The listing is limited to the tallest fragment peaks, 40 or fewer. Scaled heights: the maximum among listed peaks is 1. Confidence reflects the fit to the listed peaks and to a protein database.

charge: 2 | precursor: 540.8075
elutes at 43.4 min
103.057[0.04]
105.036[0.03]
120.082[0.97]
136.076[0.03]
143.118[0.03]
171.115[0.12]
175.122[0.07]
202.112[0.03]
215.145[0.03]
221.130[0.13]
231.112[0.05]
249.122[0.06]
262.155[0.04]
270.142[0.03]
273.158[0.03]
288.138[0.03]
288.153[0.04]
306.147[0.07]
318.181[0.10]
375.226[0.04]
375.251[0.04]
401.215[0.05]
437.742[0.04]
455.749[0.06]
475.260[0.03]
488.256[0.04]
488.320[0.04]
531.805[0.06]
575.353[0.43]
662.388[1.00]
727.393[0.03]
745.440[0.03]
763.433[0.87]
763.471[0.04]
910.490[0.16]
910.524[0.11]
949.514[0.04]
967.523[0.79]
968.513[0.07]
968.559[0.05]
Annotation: 120.08 immonium F | 143.12 a2 | 171.12 b2 | 175.12 y1 | 221.13 internal FT-CO | 231.11 internal FT-H2O | 249.12 internal FT | 262.16 y2 | 270.14 internal SSL-H2O | 288.14 internal GFT-H2O | 288.15 internal SSL | 306.15 internal GFT | 318.18 b3 | 375.23 y3 | 401.22 b4-H2O | 455.75 y8^2 | 475.26 y9-H2O^2 | 488.26 b5-H2O | 488.32 y4 | 531.81 p-H2O^2 | 575.35 y5 | 662.39 y6 | 745.44 y7-H2O | 763.43 y7 | 910.49 y8 | 949.51 y9-H2O | 967.52 y9 | 968.51 y9 iso1
Sequences that fit:
1) LGFTSSLLSR, 0.99
Modifications: none; Calculated mass: 1079.5975 Da; Precursor error: +2.7 ppm; Backbone bonds with an ion: 9 of 9; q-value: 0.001

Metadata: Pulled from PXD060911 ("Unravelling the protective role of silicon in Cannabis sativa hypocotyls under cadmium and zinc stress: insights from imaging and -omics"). Source organism: Cannabis sativa. About 50 mg hypocotyl lysed (PreOmics iST), homogenized, sequentially extracted into 3 cell wall protein fractions, Bradford quantified, 50 µg digested (iST); nanoLC (Eksigent NanoLC-425) coupled to TripleTOF 6600+. Experimental condition: material: hypocotyl; treatment: control. The protein sample was treated with trypsin for digestion. Instrument: TripleTOF 6600; fragmentation: CID.